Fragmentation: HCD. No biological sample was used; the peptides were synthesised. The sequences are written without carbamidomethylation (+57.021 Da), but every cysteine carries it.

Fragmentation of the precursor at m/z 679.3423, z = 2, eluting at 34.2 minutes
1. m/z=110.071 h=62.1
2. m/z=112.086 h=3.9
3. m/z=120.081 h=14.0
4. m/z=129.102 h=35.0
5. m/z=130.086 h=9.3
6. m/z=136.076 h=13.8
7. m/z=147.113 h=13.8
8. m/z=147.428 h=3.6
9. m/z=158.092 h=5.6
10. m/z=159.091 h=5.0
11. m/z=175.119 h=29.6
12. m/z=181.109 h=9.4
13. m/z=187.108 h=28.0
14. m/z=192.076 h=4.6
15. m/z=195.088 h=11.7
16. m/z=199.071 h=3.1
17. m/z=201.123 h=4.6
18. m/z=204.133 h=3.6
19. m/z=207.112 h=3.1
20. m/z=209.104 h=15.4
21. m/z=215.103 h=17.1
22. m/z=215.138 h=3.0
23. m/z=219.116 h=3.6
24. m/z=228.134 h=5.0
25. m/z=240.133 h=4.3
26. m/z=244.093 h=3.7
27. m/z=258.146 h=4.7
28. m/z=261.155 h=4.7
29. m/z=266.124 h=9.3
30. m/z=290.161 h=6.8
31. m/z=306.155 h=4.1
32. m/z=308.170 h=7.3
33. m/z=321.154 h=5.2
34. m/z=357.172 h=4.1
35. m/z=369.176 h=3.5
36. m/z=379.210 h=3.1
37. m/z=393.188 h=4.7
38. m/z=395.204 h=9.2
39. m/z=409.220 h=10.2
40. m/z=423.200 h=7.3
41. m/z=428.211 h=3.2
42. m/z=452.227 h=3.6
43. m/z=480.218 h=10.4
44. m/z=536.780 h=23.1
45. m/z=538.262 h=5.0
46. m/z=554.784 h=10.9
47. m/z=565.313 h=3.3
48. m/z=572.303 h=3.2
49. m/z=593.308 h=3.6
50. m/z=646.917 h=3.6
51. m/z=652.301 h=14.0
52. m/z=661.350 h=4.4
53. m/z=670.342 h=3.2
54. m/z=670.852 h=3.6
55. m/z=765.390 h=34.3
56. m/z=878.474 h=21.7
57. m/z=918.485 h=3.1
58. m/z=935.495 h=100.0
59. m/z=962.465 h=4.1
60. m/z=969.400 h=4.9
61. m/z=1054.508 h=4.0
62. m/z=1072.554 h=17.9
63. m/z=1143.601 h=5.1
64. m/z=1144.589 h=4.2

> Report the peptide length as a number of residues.
Its length is 12 residues.

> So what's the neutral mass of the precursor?
M = (m/z − 1.00728) × 2 = 1356.670 Da.

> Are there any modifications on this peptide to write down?
Negative.

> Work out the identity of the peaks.
y1 +R: 175.12
y3 +AY: 409.22
y4 +E: 538.26
y5 +N: 652.30
y6 +L: 765.39
y7 +I: 878.47
y8 +G: 935.50
y9 +H: 1072.55
y9²⁺: 536.78
y10 +A: 1143.60
y10²⁺: 572.30
b2 +DV: 215.10
b4 +AH: 423.20
b5 +G: 480.22
b6 +I: 593.31
y1-NH3: 158.09
y2-NH3: 321.15
a2: 187.11
a3: 258.15
a4: 395.20
a5: 452.23
a6: 565.31
parent-H2O²⁺: 670.34
int AH-CO: 181.11
int HG: 195.09
int AH: 209.10
int LN: 228.13
int NE: 244.09
int AHG: 266.12
int VAH: 308.17
int AHGI: 379.21
int LNEA: 428.21
imm(H): 110.07
imm(R-NH3): 112.09
imm(Y): 136.08

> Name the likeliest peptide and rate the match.
DVAHGILNEAYR (prob. 90%)

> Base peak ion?
Ion: y8. m/z: 935.495. Corresponds to the last 8 residues (GILNEAYR), charge 1+.